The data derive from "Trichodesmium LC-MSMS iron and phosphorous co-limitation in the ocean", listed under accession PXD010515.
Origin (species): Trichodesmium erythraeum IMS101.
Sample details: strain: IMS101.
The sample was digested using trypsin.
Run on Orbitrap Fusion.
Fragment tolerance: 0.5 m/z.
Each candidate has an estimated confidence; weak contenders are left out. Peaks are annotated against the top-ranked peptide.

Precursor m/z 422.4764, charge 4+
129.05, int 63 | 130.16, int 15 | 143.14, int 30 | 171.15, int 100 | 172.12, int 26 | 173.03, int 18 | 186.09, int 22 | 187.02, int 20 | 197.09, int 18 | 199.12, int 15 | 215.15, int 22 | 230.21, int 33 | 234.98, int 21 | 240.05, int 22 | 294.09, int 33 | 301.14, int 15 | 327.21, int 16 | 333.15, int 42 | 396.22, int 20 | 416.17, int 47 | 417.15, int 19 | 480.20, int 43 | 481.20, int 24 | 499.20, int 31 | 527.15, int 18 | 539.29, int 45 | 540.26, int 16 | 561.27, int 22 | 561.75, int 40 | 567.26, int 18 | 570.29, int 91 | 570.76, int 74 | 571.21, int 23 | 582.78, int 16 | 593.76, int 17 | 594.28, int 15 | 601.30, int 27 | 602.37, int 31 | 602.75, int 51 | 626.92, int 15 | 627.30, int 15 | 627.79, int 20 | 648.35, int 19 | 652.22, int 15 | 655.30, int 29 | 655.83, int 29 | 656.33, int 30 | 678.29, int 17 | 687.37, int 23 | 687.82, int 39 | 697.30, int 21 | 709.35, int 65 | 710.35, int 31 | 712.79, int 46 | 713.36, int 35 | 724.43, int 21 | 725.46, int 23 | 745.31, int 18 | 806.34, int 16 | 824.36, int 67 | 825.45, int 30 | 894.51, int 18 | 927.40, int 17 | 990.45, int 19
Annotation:
294.09: y2
480.20: y4
333.15: y6 2+
990.45: y9
602.75: y11 2+
687.82: y13 2+
745.31: y14 2+
199.12: b2
129.05: y1-H2O
648.35: y6-NH3
171.15: a2
697.30: b7 or b14 2+
Best candidate: VVDGLGRPIDGKGEM[Oxidation]K
Assignment confidence: confident, 99%
Mods: oxidation on M15
Molecular formula: C71H123N21O24S
Calculated monoisotopic mass: 1685.8771 Da
Precursor mass error: -0.3 ppm
Cleavages seen: 7 of 15
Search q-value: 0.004
Protein match: ATP synthase subunit alpha (atpA, Q112Z6)
Location: 108-123
Observed mass: 1685.876 Da